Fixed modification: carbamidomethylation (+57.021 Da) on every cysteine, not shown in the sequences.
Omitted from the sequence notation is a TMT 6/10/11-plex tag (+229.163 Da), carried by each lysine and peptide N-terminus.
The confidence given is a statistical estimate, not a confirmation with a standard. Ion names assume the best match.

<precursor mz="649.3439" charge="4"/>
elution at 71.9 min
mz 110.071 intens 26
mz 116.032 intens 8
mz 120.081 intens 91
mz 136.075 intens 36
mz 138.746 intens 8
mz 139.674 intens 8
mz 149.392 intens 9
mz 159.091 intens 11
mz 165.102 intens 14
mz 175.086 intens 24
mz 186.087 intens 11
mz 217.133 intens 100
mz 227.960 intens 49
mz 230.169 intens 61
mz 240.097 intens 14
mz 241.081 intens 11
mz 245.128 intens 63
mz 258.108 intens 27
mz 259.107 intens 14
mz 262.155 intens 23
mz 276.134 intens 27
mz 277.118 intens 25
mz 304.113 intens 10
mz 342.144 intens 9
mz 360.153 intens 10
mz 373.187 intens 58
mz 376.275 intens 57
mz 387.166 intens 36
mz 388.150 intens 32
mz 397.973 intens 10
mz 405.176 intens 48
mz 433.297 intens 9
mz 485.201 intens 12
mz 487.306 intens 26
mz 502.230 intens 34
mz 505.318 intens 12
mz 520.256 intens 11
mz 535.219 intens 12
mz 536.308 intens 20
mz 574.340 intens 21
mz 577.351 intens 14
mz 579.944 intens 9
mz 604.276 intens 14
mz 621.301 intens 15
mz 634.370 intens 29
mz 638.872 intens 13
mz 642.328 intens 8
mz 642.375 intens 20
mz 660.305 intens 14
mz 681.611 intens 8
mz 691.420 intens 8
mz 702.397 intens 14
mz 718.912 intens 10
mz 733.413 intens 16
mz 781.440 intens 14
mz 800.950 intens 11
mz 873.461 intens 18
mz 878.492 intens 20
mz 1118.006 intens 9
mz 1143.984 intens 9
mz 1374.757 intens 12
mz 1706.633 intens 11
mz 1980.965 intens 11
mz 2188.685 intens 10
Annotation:
376.275  y1
577.351  y3
634.370  y4
781.440  y5
878.492  y6
487.306  b3
574.340  b4
702.397  b5
873.461  b7
304.113  int. SDT
120.081  Imm-F
230.169  tag ion
Proposed peptides:
1. SGLSQGNIDAQLSDTPFGSNK: good
PTMs: only the fixed ones
Formula: C105[13C]8H182N28[15N]2O39
Mass error: +2.9 ppm
Matched intensity: 27%
Backbone bonds with an ion: 9 of 20
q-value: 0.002
Protein: Apolipophorins (apolpp, Q9V496)
Position in protein: 1555-1575
Protein's organism: Drosophila melanogaster
Order taken from the database: S1-L3, G6-N7, I8-T15, S19-N20

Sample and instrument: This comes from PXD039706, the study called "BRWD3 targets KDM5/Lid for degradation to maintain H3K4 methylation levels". Sample: Drosophila melanogaster. Experimental condition: material: embryos; time: 18-24 h after egg laying; extract: anti-HA immunoprecipitation; mixed conditions: BRWD3-HA IP and Oregon-R control IP, 3 replicates each. The protease used was trypsin. The instrument in this experiment was Orbitrap Fusion; ions were fragmented by HCD.